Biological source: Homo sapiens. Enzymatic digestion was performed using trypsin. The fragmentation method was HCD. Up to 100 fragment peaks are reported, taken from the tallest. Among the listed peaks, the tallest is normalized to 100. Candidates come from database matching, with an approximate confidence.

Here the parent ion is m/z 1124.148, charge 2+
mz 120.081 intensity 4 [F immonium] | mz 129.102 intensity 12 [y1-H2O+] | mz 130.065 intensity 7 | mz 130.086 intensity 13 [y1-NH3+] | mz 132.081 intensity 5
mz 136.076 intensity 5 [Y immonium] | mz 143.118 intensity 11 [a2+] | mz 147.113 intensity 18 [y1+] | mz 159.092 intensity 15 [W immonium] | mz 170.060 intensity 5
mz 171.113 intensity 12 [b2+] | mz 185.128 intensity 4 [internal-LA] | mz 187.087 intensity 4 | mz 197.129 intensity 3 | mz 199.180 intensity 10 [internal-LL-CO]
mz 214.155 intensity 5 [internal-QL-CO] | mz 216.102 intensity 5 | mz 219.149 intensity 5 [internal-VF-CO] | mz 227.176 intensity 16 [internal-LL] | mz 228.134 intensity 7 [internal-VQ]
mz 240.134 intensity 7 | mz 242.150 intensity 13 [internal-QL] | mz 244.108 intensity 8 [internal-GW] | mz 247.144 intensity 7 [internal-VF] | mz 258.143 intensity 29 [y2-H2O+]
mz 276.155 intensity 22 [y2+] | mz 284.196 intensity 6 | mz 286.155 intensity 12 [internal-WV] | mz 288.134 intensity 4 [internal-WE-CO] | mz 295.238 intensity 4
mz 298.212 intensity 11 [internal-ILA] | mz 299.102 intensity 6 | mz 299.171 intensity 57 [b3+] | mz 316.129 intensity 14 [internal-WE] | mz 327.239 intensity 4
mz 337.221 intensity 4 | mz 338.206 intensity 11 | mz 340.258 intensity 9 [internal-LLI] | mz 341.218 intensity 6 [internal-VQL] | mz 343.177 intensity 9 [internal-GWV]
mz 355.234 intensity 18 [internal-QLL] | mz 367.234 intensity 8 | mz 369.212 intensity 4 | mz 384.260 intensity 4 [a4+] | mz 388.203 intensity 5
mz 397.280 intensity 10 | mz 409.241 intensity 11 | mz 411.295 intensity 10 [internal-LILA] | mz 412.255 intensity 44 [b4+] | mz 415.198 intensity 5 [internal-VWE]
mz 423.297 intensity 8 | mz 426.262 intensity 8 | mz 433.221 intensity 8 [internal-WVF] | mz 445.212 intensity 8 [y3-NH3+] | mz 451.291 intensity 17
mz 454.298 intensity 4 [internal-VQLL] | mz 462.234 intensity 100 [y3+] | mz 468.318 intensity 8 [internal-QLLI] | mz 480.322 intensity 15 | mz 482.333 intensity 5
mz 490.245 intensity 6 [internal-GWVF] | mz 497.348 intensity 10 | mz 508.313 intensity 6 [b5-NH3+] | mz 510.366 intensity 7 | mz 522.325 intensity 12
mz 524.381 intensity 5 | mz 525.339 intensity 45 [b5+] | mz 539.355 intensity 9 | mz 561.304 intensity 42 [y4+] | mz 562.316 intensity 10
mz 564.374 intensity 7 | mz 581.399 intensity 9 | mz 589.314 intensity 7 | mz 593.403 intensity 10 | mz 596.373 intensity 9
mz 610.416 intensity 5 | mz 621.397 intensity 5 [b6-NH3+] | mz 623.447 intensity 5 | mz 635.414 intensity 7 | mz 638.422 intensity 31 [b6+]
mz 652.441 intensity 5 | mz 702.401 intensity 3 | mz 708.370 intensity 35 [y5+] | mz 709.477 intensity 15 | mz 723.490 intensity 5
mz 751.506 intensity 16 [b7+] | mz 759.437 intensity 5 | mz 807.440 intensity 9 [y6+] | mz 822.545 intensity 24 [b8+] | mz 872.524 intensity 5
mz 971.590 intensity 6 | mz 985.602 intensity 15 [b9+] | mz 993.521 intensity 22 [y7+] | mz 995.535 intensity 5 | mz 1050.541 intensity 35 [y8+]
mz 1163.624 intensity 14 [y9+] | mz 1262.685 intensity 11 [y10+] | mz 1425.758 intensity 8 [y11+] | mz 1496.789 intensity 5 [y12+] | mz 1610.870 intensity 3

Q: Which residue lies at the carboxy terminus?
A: Lysine, symbol K.

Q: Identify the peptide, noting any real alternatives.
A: AVQLLILAYVIGWVFVWEK (confidence 99%)

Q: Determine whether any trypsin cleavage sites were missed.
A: It has none.

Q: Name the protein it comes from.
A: P2X purinoceptor 4 (P2RX4, Q99571), residues 34 to 52.

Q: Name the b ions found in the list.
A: b2, b3, b4, b5, b6, b7, b8 and b9.

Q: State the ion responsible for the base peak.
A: For m/z 462.234, the assignment is y3+: the last 3 residues (WEK), charge 1+.